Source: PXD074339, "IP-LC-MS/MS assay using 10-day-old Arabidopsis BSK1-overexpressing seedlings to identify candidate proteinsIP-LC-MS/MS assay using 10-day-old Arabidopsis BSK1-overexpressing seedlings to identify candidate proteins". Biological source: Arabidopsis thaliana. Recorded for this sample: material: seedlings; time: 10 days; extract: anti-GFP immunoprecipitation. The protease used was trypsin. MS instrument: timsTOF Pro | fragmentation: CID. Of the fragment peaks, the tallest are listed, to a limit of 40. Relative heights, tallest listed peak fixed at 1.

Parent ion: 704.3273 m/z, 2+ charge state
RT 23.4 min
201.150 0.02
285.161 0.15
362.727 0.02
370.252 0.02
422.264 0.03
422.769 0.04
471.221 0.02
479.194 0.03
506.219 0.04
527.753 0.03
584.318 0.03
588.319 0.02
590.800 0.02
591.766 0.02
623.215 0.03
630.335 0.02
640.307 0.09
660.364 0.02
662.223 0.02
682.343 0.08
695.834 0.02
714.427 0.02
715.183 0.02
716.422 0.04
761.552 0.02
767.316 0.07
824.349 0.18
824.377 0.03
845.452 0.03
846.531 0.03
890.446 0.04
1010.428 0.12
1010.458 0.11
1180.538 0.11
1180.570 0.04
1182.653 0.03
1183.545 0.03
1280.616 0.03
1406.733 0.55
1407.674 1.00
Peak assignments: 479.19 = y(4), 767.32 = y(6) +C[+57.0215]K, 824.35 = y(7) +G, 1010.43 = y(8) +W, 1180.54 = y(10) +GI, 640.31 = y(11)^2 +V, 285.16 = b(3) +[+57.0215]-AVG, 584.32 = b(5) +IW, 695.83 = parent-NH3^2, 1407.67 = parent
Likeliest peptide: [+57.0215]-AVGIWGC[+57.0215]KDC[+57.0215]GK (90%)
Modified residues: carbamidomethylation on the N-terminus, carbamidomethylation on C7 and carbamidomethylation on C10 | Share of listed intensity explained: 55% | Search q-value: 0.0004 | Neutral mass: 1406.640 Da | Order not fixed by the main ion series: C7-K8, D9-K12